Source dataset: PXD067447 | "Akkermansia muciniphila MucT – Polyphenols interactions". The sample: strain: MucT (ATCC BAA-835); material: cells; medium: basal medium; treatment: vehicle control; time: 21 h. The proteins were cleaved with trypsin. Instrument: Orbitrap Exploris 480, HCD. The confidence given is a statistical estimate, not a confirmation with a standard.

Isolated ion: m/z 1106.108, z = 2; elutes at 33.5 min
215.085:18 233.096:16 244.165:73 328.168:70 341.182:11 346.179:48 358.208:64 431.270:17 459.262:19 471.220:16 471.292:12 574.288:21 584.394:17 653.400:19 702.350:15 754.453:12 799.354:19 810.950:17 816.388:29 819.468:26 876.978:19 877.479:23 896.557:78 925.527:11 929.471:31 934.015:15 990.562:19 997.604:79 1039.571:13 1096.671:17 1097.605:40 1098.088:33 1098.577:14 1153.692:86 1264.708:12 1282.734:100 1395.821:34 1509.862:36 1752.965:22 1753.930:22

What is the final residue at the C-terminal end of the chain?
K, lysine.

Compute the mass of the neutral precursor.
Take the m/z, subtract 1.00728, multiply what remains by 2, and you get 2210.201 Da.

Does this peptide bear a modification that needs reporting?
Nope.

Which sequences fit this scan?
MTLIDQNIEGVTPSKLINPK, 99%

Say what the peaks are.
b2-H2O 215.085; b2 233.096; y2 244.165; b3-H2O 328.168; y3-NH3 341.182; b3 346.179; y3 358.208; a4 431.270; b4 459.262; internal-IDQN 471.220; y4 471.292; b5 574.288; internal-PSKLIN 653.400; b6 702.350; y15-NH3²⁺ 810.950; b7 816.388; y15²⁺ 819.468; y16²⁺ 876.978; y16²⁺ 13C 877.479; y8 896.557; b8 929.471; y9 997.604; y10 1096.671; y11 1153.692; y12 1282.734; y13 1395.821; y14 1509.862

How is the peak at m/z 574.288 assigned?
You are looking at b5 at m/z 574.288, which corresponds to the first 5 residues (MTLID), charge 1+.

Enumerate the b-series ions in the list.
b2, b3, b4, b5, b6, b7 and b8.